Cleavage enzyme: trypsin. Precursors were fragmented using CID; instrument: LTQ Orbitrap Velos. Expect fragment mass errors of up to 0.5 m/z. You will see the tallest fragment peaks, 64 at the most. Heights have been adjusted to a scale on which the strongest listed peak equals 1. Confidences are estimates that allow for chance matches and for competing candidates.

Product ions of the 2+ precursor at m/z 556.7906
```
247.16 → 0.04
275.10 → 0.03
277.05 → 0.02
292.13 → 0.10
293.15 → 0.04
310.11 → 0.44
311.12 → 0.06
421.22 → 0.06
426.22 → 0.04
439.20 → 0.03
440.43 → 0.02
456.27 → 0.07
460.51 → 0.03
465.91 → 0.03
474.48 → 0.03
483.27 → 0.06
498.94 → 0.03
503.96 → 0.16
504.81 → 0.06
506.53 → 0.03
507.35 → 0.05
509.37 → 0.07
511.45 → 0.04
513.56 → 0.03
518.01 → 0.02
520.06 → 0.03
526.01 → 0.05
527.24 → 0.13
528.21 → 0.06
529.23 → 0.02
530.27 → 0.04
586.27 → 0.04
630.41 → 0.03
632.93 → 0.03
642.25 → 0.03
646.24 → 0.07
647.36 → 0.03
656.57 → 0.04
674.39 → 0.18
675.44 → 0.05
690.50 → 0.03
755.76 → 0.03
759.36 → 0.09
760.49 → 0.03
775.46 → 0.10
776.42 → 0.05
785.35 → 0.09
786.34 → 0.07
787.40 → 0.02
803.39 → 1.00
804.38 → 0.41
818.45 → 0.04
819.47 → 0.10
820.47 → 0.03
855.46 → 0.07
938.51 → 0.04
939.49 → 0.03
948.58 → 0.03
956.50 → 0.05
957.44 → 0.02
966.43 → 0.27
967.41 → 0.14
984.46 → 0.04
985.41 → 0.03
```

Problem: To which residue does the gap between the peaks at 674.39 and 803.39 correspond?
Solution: Gap 129.00: glutamate (E), residue mass 129.04.

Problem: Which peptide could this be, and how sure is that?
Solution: RTPATFEYK
Confidence: very high

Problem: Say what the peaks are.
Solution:
mz,ion
803.39,b7
310.11,y2
804.38,b7+i
966.43,b8
674.39,b6
967.41,b8+i
527.24,b5
775.46,a7
292.13,y2-H2O
785.35,b7-H2O
855.46,y7
421.22,y3-H2O
528.21,b5+i
675.44,b6+i
956.50,y8
586.27,y4
426.22,b4
439.20,y3
957.44,y8+i

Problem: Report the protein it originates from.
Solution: Transcription termination/antitermination protein NusG (nusG, Q5ZZQ0, Mesomycoplasma hyopneumoniae), residues 175 to 183.

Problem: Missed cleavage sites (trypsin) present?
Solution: Total missed: 1 (after R1).

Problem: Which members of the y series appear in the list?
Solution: y2, y3, y4, y7 and y8.